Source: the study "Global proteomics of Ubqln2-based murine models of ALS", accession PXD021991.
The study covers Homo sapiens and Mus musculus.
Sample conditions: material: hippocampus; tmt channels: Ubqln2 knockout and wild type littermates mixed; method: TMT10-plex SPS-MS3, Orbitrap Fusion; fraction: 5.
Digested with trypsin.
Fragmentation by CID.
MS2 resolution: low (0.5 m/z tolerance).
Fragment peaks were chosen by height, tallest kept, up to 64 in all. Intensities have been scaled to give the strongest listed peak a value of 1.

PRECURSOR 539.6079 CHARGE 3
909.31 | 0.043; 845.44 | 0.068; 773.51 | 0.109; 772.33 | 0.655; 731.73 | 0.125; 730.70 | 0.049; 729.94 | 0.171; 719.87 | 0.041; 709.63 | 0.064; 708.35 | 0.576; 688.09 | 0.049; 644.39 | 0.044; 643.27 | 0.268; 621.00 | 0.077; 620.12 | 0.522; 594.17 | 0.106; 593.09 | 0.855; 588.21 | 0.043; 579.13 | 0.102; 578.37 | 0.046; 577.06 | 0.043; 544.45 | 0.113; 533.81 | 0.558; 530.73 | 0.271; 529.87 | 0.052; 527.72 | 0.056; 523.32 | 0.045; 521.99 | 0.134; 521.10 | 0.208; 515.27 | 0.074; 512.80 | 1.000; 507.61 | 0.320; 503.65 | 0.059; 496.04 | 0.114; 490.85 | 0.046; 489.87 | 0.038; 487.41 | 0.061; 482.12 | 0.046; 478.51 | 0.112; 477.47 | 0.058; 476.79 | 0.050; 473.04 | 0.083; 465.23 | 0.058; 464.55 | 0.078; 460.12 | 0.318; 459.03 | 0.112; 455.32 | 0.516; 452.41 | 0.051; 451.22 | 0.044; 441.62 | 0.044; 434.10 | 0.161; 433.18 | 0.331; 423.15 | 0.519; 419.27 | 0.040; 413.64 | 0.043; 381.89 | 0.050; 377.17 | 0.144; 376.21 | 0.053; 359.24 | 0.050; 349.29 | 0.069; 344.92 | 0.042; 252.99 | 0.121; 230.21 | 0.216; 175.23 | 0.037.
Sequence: (tmt)-ENAVEHDC(cam)GK(tmt)
Assignment confidence: secure
Modifications: a TMT 6/10/11-plex tag on the N-terminus, carbamidomethylation on C8 and a TMT 6/10/11-plex tag on K10
Formula: C61[13C]8H111N17[15N]2O23S
Cleavages seen: 8 of 9
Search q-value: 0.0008
Measured neutral mass: 1615.802 Da
Order taken from the database: E1-N2
Annotation: y_1 (376.21); y_2 (433.18); y_4 (708.35); y_5 (845.44); y_5++ (423.15); b_2 (473.04); b_3 (544.45); b_4 (643.27); b_5 (772.33); b_6 (909.31); b_6++ (455.32); b_7++ (512.80); y_3 or b_8++ (593.09); p-H2O+++ (533.81); b_4 isotope (644.39); b_5 isotope (773.51)